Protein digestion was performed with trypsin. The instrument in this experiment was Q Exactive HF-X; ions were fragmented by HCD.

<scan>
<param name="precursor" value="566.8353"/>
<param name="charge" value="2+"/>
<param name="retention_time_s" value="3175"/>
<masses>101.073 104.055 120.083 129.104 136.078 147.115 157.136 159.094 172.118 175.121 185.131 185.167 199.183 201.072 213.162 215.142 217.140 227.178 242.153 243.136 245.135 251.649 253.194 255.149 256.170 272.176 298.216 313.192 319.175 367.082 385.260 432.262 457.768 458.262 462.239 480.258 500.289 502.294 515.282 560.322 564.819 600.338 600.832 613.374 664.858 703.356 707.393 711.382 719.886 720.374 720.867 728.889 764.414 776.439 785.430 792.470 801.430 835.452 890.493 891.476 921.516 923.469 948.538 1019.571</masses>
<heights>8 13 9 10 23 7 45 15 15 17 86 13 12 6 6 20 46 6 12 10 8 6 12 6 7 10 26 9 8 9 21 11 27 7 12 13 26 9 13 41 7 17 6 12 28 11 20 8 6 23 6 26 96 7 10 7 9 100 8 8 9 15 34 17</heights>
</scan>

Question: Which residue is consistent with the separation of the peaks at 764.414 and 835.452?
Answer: The gap amounts to 71.038; the matching residue is alanine (A) at residue mass 71.037.

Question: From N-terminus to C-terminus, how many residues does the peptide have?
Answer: 12 residues long.

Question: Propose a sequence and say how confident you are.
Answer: IAIAGFGALGSR
ID confidence: firm, 99%

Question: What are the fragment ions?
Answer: {"y9": 835.452, "y8": 764.414, "b2": 185.131, "a2": 157.136, "y6": 560.322, "y10": 948.538, "b3": 298.216, "y7": 707.393, "y1": 175.121, "y11": 1019.571, "internal-IAG": 242.153, "y4": 432.262, "internal-AIAG": 313.192, "F immonium": 120.083, "y3": 319.175, "internal-AIA": 256.170}

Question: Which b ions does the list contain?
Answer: b2 and b3.

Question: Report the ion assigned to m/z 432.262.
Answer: It is y4 at m/z 432.262: the last 4 residues (LGSR), charge 1+.

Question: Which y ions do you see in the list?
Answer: y1, y3, y4, y6, y7, y8, y9, y10 and y11.

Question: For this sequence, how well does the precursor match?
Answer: The error is +14.1 ppm relative to the theoretical m/z of 566.8273.